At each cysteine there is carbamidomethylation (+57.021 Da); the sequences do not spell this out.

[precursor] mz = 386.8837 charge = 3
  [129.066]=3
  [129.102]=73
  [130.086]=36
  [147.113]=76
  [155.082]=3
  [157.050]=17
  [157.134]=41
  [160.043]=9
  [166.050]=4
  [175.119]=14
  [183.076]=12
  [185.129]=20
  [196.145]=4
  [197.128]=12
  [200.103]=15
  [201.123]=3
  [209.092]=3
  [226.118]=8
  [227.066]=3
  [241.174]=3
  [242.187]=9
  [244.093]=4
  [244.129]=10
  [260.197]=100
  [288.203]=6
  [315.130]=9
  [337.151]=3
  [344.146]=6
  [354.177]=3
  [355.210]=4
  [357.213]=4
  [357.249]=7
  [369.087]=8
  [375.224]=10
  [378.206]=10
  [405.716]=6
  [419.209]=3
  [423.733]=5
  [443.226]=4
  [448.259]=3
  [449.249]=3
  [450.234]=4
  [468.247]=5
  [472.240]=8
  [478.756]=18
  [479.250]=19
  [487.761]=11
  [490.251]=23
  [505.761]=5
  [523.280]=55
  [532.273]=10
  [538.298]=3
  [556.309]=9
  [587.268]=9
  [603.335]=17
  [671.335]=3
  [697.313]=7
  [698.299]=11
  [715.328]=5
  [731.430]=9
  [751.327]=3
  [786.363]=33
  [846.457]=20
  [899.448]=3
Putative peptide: IAQDKLN[Deamidated]DIK [high]
Modifications: deamidation on N7
Chemical formula: C50H87N13O18
Monoisotopic mass: 1157.6292 Da
Precursor mass error: +0.1 ppm
Bonds covered: 9 of 9
From protein: DNA repair protein RAD50 (RAD50, Q92878)
Residues: 939-948
Protein's organism: Homo sapiens
Neutral mass: 1157.629 Da
Order taken from the database: none
Interpreted peaks: {"129.102": "y(1)-H2O", "130.086": "y(1)-NH3", "147.113": "y(1)", "157.134": "a(2)", "185.129": "b(2)", "200.103": "AQ internal", "242.187": "y(2)-H2O", "244.093": "QD internal", "244.129": "DK internal", "260.197": "y(2)", "315.130": "AQD internal", "344.146": "LN[Deamidated]D internal", "357.213": "y(3)-H2O", "375.224": "y(3)", "423.733": "y(7)^2+", "443.226": "AQDK internal", "472.240": "y(4)-H2O", "478.756": "y(8)-H2O^2+", "479.250": "y(8)-NH3^2+", "487.761": "y(8)^2+", "490.251": "y(4)", "523.280": "y(9)^2+", "538.298": "b(5)-H2O", "556.309": "b(5)", "603.335": "y(5)", "731.430": "y(6)", "846.457": "y(7)", "899.448": "b(8)"}

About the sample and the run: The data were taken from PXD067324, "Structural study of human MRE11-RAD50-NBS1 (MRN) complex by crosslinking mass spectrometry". Biological source: Homo sapiens. Proteolysis: trypsin. Spectra from Orbitrap Exploris 480. Peaks come from MaxQuant's processed lists, in which most multiply charged fragments are given as 1+.